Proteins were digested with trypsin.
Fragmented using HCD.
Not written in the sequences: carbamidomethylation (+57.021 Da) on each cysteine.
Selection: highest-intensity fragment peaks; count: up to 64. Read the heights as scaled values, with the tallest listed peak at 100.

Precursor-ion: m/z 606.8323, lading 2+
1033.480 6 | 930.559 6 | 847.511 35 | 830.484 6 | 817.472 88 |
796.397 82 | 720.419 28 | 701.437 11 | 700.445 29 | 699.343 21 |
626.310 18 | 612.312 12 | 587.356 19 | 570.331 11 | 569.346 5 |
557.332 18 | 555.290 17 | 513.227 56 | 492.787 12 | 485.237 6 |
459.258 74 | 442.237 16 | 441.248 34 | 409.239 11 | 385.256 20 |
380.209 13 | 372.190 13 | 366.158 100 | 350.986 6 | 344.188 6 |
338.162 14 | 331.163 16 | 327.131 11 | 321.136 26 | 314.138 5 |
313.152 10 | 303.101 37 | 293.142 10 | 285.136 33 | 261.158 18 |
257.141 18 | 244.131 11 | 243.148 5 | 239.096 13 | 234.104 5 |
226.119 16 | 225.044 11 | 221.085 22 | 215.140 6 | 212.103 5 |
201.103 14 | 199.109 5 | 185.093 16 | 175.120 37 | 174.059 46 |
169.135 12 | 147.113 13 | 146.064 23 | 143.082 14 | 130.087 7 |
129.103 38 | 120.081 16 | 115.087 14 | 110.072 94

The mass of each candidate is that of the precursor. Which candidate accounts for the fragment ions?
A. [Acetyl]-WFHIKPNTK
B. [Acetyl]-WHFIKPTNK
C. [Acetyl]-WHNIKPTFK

B, which is [Acetyl]-WHFIKPTNK.

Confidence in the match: 0.99
Fragment matches: 110.072: immonium H | 120.081: immonium F | 129.103: y1-H2O | 130.087: y1-NH3 | 147.113: y1 | 199.109: internal PT | 201.103: a1 | 243.148: y2-H2O | 244.131: y2-NH3 | 257.141: internal HF-CO | 261.158: y2 | 285.136: internal HF | 313.152: internal PTN | 338.162: a2 | 366.158: b2 | 441.248: y4-H2O | 442.237: y4-NH3 | 459.258: y4 | 485.237: a3 | 492.787: y8++ | 513.227: b3 | 569.346: y5-H2O | 570.331: y5-NH3 | 587.356: y5 | 626.310: b4 | 700.445: y6 | 830.484: y7-NH3 | 847.511: y7